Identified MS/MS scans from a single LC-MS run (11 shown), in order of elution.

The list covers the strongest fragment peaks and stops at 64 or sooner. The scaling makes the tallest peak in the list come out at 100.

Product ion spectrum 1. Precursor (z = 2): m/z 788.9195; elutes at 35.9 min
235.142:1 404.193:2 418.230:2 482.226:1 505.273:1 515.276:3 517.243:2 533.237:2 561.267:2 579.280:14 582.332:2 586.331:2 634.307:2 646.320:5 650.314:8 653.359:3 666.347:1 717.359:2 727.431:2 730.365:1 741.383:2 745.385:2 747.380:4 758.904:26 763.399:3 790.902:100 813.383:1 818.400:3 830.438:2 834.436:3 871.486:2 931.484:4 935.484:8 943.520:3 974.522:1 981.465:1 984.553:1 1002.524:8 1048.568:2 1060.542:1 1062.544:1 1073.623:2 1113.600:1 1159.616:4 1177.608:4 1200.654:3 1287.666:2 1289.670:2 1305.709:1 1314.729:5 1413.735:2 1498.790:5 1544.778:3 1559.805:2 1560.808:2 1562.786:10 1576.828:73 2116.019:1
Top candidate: M(+15.99)QKEITALAPSIMK - good
Mods: oxidation on M1
Organism: Homo sapiens
Neutral mass: 1575.824 Da
Stretches of unproven order: M1-K3, P10-K14
Matched peaks: 404.193 = b(3) | 533.237 = b(4) | 646.320 = b(5) | 747.380 = b(6) | 818.400 = b(7) | 931.484 = b(8) | 1002.524 = b(9) | 1576.828 = parent

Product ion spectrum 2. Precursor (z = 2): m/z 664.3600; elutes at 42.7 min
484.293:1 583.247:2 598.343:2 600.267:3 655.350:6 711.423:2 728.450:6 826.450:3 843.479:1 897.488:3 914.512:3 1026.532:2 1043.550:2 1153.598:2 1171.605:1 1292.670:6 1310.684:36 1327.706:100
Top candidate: QGVEADINGLRR - good
Mods: none
Neutral mass: 1326.705 Da
Stretches of unproven order: Q1-V3, I7-R11
Matched peaks: 728.450 = y(6) | 843.479 = y(7) | 914.512 = y(8) | 1043.550 = y(9) | 600.267 = b(6) | 1153.598 = b(11) | 484.293 = y(4)-NH3 | 598.343 = y(5)-NH3 | 711.423 = y(6)-NH3 | 826.450 = y(7)-NH3 | 897.488 = y(8)-NH3 | 1026.532 = y(9)-NH3 | 583.247 = b(6)-NH3 | 655.350 = parent-H2O 2+ | 1327.706 = parent

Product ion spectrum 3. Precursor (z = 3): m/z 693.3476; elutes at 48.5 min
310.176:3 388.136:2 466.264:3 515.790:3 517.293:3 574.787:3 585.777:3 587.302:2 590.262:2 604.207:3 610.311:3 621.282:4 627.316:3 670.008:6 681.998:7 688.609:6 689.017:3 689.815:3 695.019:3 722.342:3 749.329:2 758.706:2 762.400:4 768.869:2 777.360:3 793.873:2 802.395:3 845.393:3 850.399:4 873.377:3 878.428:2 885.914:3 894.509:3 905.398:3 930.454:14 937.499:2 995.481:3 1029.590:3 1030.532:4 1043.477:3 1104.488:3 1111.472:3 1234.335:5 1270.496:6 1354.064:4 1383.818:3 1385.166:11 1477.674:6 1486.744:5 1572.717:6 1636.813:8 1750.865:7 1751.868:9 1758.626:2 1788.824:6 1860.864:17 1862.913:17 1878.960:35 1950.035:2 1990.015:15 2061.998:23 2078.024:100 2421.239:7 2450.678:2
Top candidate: AQQNNVEHKVETFSGVYK - good
Mods: none
Organism: Homo sapiens
Neutral mass: 2077.021 Da
Stretches of unproven order: A1-Q2, N5-V10, E11-S14, G15-V16, Y17-K18
Matched peaks: 310.176 = y(2) | 466.264 = y(4) | 930.454 = y(8) | 1636.813 = y(14) | 1750.865 = y(15) | 1878.960 = y(16) | 574.787 = b(10) 2+ | 995.481 = y(17)-NH3 2+ | 1751.868 = b(16)-NH3 | 2078.024 = parent

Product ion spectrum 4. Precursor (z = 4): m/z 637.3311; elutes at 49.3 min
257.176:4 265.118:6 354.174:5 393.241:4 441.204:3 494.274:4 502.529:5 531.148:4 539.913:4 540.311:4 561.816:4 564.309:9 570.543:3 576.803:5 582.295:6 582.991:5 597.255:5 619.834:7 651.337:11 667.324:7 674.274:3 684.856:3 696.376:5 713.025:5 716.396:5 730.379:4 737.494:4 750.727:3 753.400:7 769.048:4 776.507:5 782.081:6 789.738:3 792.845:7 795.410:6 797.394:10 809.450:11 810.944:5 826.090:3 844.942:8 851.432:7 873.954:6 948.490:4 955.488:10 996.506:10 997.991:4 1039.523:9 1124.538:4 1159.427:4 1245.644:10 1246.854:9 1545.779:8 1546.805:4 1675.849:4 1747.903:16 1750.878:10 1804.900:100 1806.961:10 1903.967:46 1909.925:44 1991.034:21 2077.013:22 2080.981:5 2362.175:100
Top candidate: AIGGGLSSVGGGSSTIKYTTTSSSSRK - good
Mods: none
Neutral mass: 2545.295 Da
Stretches of unproven order: A1-I2, G4-L6, G11-S13, T15-I16, K17-T21, S23-K27
Matched peaks: 564.309 = y(5) | 651.337 = y(6) | 1245.644 = y(11) | 730.379 = y(13) 2+ | 1546.805 = y(14) | 1747.903 = y(17) | 1804.900 = y(18) | 1903.967 = y(19) | 1991.034 = y(20) | 1039.523 = y(21) 2+ | 769.048 = y(24) 3+ | 2362.175 = y(25) | 948.490 = b(21) 2+ | 1675.849 = b(19)-H2O | 265.118 = YT internal

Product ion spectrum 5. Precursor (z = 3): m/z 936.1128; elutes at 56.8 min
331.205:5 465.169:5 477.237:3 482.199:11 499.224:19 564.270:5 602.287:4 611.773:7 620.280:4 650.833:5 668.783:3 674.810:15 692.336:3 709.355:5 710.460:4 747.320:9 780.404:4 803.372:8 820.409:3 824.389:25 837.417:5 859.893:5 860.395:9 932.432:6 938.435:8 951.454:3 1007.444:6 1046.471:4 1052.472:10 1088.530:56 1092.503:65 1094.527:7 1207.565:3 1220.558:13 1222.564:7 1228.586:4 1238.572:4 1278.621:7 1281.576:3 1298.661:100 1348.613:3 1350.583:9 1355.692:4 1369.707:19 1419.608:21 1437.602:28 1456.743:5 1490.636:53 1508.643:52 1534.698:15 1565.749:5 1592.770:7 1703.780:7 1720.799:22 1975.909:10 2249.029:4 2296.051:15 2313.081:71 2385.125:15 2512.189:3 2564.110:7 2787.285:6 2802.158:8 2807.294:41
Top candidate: TAEEM(+15.99)KATESGAQSAPLPM(+15.99)EGVDISPK - good
Mods: oxidation on M5 and oxidation on M19
Organism: Homo sapiens
Neutral mass: 2805.317 Da
Stretches of unproven order: T1-E9, S10-A12, P18-E20, G21-I24, S25-K27
Matched peaks: 1088.530 = y(10) | 1298.661 = y(12) | 1369.707 = y(13) | 1456.743 = y(14) | 1007.444 = b(9) | 611.773 = b(12) 2+ | 1350.583 = b(13) | 1437.602 = b(14) | 1508.643 = b(15) | 803.372 = b(16) 2+ | 859.893 = b(17) 2+ | 1046.471 = b(20) 2+ | 1238.572 = b(24) 2+ | 860.395 = b(8)-H2O | 1419.608 = b(14)-H2O | 1490.636 = b(15)-H2O

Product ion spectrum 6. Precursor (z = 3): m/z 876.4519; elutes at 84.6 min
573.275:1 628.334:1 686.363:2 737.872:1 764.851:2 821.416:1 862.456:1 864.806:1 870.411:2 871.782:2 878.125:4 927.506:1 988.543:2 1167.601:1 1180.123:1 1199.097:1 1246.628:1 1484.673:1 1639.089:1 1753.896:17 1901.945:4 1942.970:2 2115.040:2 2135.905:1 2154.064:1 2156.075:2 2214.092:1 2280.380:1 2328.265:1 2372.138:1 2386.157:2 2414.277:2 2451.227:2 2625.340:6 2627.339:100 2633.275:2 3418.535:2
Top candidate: LKGDVDVSLPEVEGEM(+15.99)KVPDVDIK - good
Mods: oxidation on M16
Organism: Homo sapiens
Neutral mass: 2626.334 Da
Stretches of unproven order: L1-K2, G3-D4, V7-L9, P10-E11, V12-E13, G14-V18, P19-D20, V21-K24
Matched peaks: 686.363 = y(6) | 1246.628 = y(11) | 737.872 = y(13) 2+ | 2115.040 = y(19) | 2214.092 = y(20) | 2386.157 = y(22) | 628.334 = b(6) | 927.506 = b(9) | 2154.064 = b(20) | 2627.339 = parent

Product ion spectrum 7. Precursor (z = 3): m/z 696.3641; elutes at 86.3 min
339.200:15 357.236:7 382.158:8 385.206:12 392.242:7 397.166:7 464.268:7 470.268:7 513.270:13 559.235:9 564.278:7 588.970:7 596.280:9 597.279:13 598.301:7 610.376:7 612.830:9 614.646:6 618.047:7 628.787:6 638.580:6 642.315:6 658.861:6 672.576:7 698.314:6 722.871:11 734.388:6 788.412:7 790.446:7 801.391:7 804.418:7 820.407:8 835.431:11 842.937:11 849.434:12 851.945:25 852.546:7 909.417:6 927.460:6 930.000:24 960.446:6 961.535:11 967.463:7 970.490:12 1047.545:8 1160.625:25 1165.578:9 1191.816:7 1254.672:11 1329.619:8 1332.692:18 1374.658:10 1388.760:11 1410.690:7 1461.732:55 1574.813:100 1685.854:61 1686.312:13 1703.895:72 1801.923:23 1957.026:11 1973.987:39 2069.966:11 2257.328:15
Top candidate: LDGVQLEGDLSLADKDVTAK - good
Mods: none
Organism: Homo sapiens
Neutral mass: 2086.070 Da
Stretches of unproven order: G8-D9, S11-D16, V17-K20
Matched peaks: 1047.545 = y(10) | 1160.625 = y(11) | 1332.692 = y(13) | 1461.732 = y(14) | 1574.813 = y(15) | 851.945 = y(16) 2+ | 1801.923 = y(17) | 930.000 = y(18) 2+ | 1973.987 = y(19) | 385.206 = b(4) | 513.270 = b(5) | 835.431 = b(16) 2+ | 722.871 = y(14)-NH3 2+ | 1685.854 = y(16)-NH3 | 842.937 = y(16)-H2O 2+ | 909.417 = b(9)-H2O

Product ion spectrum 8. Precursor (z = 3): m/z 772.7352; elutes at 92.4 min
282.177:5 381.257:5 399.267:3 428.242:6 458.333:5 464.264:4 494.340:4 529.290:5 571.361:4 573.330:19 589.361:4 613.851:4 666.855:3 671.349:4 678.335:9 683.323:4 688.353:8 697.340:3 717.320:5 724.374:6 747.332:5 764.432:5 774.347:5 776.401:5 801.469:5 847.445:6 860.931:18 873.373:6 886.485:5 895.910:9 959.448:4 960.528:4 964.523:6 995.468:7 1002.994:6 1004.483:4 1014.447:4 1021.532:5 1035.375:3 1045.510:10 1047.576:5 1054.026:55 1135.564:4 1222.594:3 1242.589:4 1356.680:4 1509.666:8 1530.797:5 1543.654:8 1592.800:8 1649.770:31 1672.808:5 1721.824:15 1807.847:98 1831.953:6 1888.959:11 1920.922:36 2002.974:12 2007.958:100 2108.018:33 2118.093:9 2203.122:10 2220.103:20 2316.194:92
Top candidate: AKLDGAWLEGDLSLADKDVTAK - good
Mods: none
Organism: Homo sapiens
Neutral mass: 2315.184 Da
Stretches of unproven order: A1-D4, A6-E9, G10-L12, D16-K22
Matched peaks: 776.401 = y(7) | 847.445 = y(8) | 960.528 = y(9) | 1047.576 = y(10) | 666.855 = y(13) 2+ | 1831.953 = y(17) | 1888.959 = y(18) | 428.242 = b(4) | 1356.680 = b(13) | 724.374 = b(7)-H2O | 2316.194 = parent
Apparently also in the isolation window: VLVSLSAGGRDEGNYLDDALVR, 3+, precursor 773.73. Ions: 573.330 = y(5) | 1135.564 = y(10) | 1807.847 = y(17) | 2007.958 = y(19)

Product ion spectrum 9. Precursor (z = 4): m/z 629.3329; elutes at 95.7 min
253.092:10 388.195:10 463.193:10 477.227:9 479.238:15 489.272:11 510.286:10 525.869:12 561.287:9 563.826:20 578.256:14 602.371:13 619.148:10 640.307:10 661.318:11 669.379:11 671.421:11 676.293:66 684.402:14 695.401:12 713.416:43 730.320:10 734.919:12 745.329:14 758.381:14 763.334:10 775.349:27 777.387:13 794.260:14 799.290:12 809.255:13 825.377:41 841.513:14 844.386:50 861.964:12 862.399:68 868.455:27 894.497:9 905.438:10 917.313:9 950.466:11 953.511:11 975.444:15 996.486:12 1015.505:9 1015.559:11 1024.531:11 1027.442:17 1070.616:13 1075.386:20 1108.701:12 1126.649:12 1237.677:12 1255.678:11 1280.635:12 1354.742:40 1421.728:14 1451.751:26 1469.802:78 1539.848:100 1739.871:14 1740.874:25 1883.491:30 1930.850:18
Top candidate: M(+15.99)KGEVDVSLANVEGDLKGPALDIK - good
Mods: oxidation on M1
Organism: Homo sapiens
Neutral mass: 2513.302 Da
Stretches of unproven order: M1-D6, V7-S8, A10-N11, G14-L16, G18-K24
Matched peaks: 713.416 = y(7) | 841.513 = y(8) | 1126.649 = y(11) | 563.826 = y(11) 2+ | 1255.678 = y(12) | 1354.742 = y(13) | 1539.848 = y(15) | 676.293 = b(6) | 862.399 = b(8) | 695.401 = y(7)-H2O | 1237.677 = y(12)-H2O | 669.379 = y(13)-NH3 2+ | 1451.751 = y(14)-NH3 | 861.964 = y(17)-NH3 2+ | 844.386 = b(8)-H2O | 479.238 = b(9)-H2O 2+

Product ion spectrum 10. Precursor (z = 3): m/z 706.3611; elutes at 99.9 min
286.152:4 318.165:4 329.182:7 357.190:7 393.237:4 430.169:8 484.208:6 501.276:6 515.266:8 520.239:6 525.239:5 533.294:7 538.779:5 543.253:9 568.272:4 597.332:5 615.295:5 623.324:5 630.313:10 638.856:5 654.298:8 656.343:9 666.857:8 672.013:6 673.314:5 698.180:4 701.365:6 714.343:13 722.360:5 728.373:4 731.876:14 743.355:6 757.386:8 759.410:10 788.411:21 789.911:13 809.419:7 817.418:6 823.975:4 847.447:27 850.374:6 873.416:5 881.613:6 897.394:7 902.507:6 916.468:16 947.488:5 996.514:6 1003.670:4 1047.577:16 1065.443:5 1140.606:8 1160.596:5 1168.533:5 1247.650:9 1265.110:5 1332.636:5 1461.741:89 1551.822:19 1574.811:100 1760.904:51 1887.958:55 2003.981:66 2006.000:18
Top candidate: LDGAWLEGDLSLADKDVTAK - good
Mods: none
Organism: Homo sapiens
Neutral mass: 2116.061 Da
Stretches of unproven order: D2-G3, G8-L10, S11-L12, A13-K15, D16-K20
Matched peaks: 533.294 = y(5) | 847.447 = y(8) | 1047.577 = y(10) | 666.857 = y(13) 2+ | 1461.741 = y(14) | 1574.811 = y(15) | 1760.904 = y(16) | 916.468 = y(17) 2+ | 2003.981 = y(19) | 543.253 = b(5) | 656.343 = b(6) | 722.360 = y(14)-H2O 2+ | 525.239 = b(5)-H2O | 430.169 = DGAW internal

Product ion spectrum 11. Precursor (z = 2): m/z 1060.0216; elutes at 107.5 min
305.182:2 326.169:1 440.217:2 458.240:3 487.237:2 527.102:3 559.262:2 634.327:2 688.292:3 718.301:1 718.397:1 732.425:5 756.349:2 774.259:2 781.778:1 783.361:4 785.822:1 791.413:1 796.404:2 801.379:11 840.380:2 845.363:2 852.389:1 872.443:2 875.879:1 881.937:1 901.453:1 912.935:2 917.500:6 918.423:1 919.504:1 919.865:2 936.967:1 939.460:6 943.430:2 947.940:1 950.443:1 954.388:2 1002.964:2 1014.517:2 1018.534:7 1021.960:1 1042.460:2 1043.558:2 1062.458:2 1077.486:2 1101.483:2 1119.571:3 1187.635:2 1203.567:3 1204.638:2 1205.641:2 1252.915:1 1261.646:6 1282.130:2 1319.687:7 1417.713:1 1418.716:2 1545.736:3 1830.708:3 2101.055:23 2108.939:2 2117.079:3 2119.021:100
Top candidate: EIGWTDVGGWTGQGGSILGTK - good
Mods: none
Organism: Homo sapiens
Neutral mass: 2118.029 Da
Stretches of unproven order: E1-V7, G12-Q13, G14-L18, G19-K21
Matched peaks: 305.182 = y(3) | 732.425 = y(8) | 917.500 = y(10) | 1018.534 = y(11) | 1204.638 = y(12) | 1261.646 = y(13) | 801.379 = b(7) | 1101.483 = b(10) | 901.453 = y(18)-H2O 2+ | 783.361 = b(7)-H2O | 840.380 = b(8)-H2O | 1205.641 = y(12) M+1

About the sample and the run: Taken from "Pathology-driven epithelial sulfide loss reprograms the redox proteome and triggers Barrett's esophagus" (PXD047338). The sample comes from Homo sapiens. The study examines protein persulfidation and total proteome changes in esophageal epithelium across healthy squamous, reflux-exposed (GERD) and metaplastic (Barrett's esophagus) tissue from patients. Experimental models altering hydrogen sulfide levels are also used. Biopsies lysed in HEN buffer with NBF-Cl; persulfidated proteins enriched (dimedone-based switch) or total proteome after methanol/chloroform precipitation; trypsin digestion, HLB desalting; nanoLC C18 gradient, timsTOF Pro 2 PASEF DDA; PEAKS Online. Recorded for this sample: material: esophageal biopsy. The protease here was trypsin. The data come from timsTOF Pro 2.